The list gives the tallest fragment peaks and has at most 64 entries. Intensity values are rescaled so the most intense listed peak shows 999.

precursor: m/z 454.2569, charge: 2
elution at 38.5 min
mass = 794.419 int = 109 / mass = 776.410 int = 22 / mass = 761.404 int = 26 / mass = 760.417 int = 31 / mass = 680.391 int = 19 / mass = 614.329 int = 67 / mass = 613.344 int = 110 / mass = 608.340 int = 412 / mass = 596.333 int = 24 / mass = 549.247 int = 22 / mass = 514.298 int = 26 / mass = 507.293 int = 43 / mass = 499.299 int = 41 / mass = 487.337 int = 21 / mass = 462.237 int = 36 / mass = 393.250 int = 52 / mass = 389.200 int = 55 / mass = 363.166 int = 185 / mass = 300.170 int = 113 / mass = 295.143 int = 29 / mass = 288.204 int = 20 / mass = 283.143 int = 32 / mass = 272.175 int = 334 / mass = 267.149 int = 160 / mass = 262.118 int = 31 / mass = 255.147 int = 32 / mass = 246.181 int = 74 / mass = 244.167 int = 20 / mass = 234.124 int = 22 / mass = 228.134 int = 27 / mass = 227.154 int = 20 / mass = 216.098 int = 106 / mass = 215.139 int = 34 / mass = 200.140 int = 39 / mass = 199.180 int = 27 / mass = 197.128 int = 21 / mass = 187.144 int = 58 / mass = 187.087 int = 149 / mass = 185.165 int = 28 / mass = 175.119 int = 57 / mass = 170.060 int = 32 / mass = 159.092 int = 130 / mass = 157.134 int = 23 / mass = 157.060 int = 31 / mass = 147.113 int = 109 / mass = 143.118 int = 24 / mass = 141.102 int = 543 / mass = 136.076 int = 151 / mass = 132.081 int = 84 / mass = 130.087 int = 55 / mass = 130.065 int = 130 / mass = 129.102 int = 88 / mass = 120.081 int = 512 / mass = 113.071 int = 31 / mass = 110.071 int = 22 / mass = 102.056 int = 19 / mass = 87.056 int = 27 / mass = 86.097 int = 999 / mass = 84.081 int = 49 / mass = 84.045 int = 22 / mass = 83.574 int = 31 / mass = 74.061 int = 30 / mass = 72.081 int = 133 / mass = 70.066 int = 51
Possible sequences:
* LWTNFVK	very high
PTMs: none
Theoretical neutral mass: 906.4963 Da
Explained intensity: 62%
Cleavages seen: 6 of 6
Ion assignments:
mass = 794.419 int = 109 ann = y6 / mass = 776.410 int = 22 ann = y6-H2O / mass = 761.404 int = 26 ann = b6 / mass = 760.417 int = 31 ann = ? / mass = 680.391 int = 19 ann = ? / mass = 614.329 int = 67 ann = ? / mass = 613.344 int = 110 ann = ? / mass = 608.340 int = 412 ann = y5 / mass = 596.333 int = 24 ann = ? / mass = 549.247 int = 22 ann = int(WTNF) / mass = 514.298 int = 26 ann = ? / mass = 507.293 int = 43 ann = y4 / mass = 499.299 int = 41 ann = ? / mass = 487.337 int = 21 ann = ? / mass = 462.237 int = 36 ann = int(TNFV) / mass = 393.250 int = 52 ann = y3 / mass = 389.200 int = 55 ann = y6-NH3++ / mass = 363.166 int = 185 ann = int(TNF) / mass = 300.170 int = 113 ann = b2 / mass = 295.143 int = 29 ann = ? / mass = 288.204 int = 20 ann = ? / mass = 283.143 int = 32 ann = ? / mass = 272.175 int = 334 ann = a2 / mass = 267.149 int = 160 ann = ? / mass = 262.118 int = 31 ann = int(NF) / mass = 255.147 int = 32 ann = ? / mass = 246.181 int = 74 ann = y2 / mass = 244.167 int = 20 ann = ? / mass = 234.124 int = 22 ann = int(NF-CO) / mass = 228.134 int = 27 ann = ? / mass = 227.154 int = 20 ann = ? / mass = 216.098 int = 106 ann = int(TN) / mass = 215.139 int = 34 ann = ? / mass = 200.140 int = 39 ann = ? / mass = 199.180 int = 27 ann = ? / mass = 197.128 int = 21 ann = ? / mass = 187.144 int = 58 ann = ? / mass = 187.087 int = 149 ann = ? / mass = 185.165 int = 28 ann = ? / mass = 175.119 int = 57 ann = ? / mass = 170.060 int = 32 ann = ? / mass = 159.092 int = 130 ann = imm W / mass = 157.134 int = 23 ann = ? / mass = 157.060 int = 31 ann = ? / mass = 147.113 int = 109 ann = y1 / mass = 143.118 int = 24 ann = ? / mass = 141.102 int = 543 ann = ? / mass = 136.076 int = 151 ann = ? / mass = 132.081 int = 84 ann = ? / mass = 130.087 int = 55 ann = y1-NH3 / mass = 130.065 int = 130 ann = ? / mass = 129.102 int = 88 ann = y1-H2O / mass = 120.081 int = 512 ann = imm F / mass = 113.071 int = 31 ann = ? / mass = 110.071 int = 22 ann = ? / mass = 102.056 int = 19 ann = ? / mass = 87.056 int = 27 ann = imm N / mass = 86.097 int = 999 ann = imm L/I / mass = 84.081 int = 49 ann = imm K-NH3 / mass = 84.045 int = 22 ann = ? / mass = 83.574 int = 31 ann = ? / mass = 74.061 int = 30 ann = imm T / mass = 72.081 int = 133 ann = imm V / mass = 70.066 int = 51 ann = ?

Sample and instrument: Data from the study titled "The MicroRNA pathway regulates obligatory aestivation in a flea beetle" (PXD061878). The biological material was derived from Psylliodes chrysocephalus. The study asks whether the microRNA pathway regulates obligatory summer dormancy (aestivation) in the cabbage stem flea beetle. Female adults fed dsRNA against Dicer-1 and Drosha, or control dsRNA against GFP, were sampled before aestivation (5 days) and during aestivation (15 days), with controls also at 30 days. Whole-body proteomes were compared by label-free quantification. Recorded for this sample: material: whole body, adult females (pool of 4). The peptides come from proteins digested with trypsin. Acquisition details: instrument Q Exactive, fragmentation HCD.